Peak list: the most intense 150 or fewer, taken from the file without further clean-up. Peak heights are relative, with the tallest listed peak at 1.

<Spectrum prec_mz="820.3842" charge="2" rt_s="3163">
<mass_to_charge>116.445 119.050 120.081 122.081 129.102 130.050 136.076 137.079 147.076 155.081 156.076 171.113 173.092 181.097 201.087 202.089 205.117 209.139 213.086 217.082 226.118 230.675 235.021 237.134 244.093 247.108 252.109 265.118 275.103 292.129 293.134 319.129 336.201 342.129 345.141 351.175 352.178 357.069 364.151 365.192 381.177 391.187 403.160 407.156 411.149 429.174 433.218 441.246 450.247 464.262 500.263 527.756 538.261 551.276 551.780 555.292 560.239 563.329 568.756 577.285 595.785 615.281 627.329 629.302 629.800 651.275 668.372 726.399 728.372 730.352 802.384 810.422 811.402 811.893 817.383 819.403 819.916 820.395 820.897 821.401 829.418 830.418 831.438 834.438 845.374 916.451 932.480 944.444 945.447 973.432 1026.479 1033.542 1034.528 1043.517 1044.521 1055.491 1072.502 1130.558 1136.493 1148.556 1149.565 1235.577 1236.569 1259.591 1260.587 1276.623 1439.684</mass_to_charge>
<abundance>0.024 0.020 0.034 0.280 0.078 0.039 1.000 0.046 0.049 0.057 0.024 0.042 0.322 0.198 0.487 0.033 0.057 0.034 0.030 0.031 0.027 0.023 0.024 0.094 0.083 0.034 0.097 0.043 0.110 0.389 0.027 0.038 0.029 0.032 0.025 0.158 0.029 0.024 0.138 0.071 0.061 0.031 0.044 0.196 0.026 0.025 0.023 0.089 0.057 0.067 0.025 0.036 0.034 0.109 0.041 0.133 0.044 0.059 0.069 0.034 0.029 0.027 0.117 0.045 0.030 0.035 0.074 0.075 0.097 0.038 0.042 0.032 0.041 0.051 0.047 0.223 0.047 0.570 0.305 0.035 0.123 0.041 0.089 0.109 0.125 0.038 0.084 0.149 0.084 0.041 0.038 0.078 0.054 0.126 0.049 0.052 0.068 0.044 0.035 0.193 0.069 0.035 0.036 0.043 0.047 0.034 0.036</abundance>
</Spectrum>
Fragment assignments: 136.076 = Imm-Y, 137.079 = Imm-Y M+1, 173.092 = a2, 201.087 = b2, 202.089 = b2 M+1, 205.117 = y2, 336.201 = int(HVV), 345.141 = int(QDT), 351.175 = int(NHV), 352.178 = int(NHV) M+1, 364.151 = b3, 365.192 = int(INH), 407.156 = int(YQD), 441.246 = y4, 450.247 = int(NHVV), 464.262 = int(INHV), 538.261 = y5-NH3, 555.292 = y5, 668.372 = y6, 831.438 = y7, 932.480 = y8, 1033.542 = y9, 1130.558 = y10-H2O, 1148.556 = y10, 1149.565 = y10 M+1, 1259.591 = y11-NH3, 1260.587 = y11-NH3 M+1, 1276.623 = y11, 1439.684 = y12
Top candidate: AEYQDTTYINHVVS (very high)
Chemical formula: C72H106N18O26
Theoretical neutral mass: 1638.7526 Da
Intensity explained: 40%
Cleavages seen: 10 of 13
Source protein: Cathepsin Z (CTSZ, Q9UBR2)
Location: 231-244
Taxon: Homo sapiens
Precursor neutral mass: 1638.754 Da

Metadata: Material from Homo sapiens was analysed. Experimental condition: material: EBV-transformed B cell line, HLA-DQ peptidome. Data were acquired on peptides that had not been treated with a protease. Instrument and fragmentation method: Q Exactive, HCD.